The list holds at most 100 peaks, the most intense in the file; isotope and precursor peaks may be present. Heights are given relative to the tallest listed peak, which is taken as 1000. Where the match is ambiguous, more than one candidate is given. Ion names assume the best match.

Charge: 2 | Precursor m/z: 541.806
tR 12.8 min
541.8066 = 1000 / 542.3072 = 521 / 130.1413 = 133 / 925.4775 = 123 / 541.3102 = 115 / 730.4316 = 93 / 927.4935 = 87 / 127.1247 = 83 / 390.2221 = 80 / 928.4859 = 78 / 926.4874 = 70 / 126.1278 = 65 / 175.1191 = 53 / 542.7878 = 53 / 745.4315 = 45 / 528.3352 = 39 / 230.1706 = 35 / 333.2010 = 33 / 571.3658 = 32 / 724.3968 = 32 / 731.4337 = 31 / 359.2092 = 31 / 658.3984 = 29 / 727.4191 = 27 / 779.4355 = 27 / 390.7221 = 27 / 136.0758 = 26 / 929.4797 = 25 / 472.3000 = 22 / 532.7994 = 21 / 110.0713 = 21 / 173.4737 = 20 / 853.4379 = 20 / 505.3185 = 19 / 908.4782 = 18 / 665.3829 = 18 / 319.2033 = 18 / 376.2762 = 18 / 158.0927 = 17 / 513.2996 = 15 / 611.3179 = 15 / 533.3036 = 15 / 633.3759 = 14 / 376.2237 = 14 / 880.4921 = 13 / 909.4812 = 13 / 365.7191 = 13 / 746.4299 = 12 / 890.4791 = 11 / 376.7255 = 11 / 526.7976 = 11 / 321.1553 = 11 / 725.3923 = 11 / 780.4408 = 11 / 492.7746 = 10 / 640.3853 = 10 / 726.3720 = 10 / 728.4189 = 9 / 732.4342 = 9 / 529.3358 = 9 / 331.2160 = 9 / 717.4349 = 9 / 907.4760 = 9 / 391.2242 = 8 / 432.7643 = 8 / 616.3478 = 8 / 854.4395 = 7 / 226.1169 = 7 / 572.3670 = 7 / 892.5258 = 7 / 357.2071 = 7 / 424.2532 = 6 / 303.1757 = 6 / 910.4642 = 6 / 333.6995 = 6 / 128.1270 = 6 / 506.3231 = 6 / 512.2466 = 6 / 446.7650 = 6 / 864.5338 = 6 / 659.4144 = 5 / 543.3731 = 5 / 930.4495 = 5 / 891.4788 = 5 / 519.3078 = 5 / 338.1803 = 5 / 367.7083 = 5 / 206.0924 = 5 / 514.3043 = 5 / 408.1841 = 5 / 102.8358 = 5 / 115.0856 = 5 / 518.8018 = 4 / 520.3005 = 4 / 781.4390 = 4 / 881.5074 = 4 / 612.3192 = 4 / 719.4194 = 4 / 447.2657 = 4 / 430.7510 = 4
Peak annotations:
mz,ion
126.1278,reporter ion
127.1247,reporter ion
128.1270,reporter ion
130.1413,reporter ion
136.0758,Imm-Y
158.0927,y1-NH3
175.1191,y1
230.1706,cleaved tag
321.1553,y2-NH3
331.2160,a1
338.1803,y2
359.2092,b1
408.1841,y3-NH3
472.3000,b2
512.2466,y4
532.7994,p-H2O(2+)
533.3036,p-H2O(2+) iso1
541.8066,p(2+)
542.3072,p(2+) iso1
571.3658,b3
572.3670,b3 iso1
611.3179,y5
612.3192,y5 iso1
640.3853,b4-H2O
658.3984,b4
717.4349,a5
724.3968,y6
727.4191,b5-H2O
728.4189,b5-H2O iso1
745.4315,b5
746.4299,b5 iso1
890.4791,b6-H2O
891.4788,b6-H2O iso1
908.4782,b6
909.4812,b6 iso1
Best hit: [TMT6plex]-ELVSSYR
Assignment confidence: 95%
Other possibilities: none
Calculated monoisotopic mass: 1081.5971 Da; Share of listed intensity explained: 64%; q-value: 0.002; Measured neutral mass: 1081.597 Da

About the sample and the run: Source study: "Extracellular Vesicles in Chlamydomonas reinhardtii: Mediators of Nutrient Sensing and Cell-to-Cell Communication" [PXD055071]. The biological source of the sample is Chlamydomonas reinhardtii. Experimental condition: material: extracellular vesicles from culture medium. The protein sample was treated with trypsin for digestion. Instrument used: Orbitrap Fusion. Fragmentation used: HCD.